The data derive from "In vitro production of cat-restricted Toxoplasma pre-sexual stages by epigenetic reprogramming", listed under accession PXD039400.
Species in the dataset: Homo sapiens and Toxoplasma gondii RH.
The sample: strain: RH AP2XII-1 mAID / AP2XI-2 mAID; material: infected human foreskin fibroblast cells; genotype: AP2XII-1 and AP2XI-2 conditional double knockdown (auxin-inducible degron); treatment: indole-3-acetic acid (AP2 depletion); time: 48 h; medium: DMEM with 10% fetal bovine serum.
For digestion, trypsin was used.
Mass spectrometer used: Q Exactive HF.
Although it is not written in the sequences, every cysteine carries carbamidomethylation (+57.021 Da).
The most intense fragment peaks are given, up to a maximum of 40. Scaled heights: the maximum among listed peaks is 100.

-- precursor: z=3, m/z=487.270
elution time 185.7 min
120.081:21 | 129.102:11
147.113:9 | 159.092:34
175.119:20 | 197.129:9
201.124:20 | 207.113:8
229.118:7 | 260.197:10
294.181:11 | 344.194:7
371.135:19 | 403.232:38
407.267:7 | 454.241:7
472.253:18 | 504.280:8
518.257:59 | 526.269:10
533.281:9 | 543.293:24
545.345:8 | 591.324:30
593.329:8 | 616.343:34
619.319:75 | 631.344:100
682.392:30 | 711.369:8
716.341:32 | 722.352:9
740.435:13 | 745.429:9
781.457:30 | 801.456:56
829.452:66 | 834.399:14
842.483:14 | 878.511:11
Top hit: DLSRFPIIDLDR - almost certain
Formula: C65H106N18O20; Cleavages seen: 7 of 11; Order not fixed by the main ion series: D1-L2, S3-R4, P6-I7, L10-D11
Matched peaks:
175.119	y1
403.232	y3
518.257	y4
631.344	y5
616.343	y10^2+
229.118	b2
472.253	b4
619.319	b5
829.452	b7
454.241	b4-H2O
201.124	a2
591.324	a5
120.081	immonium F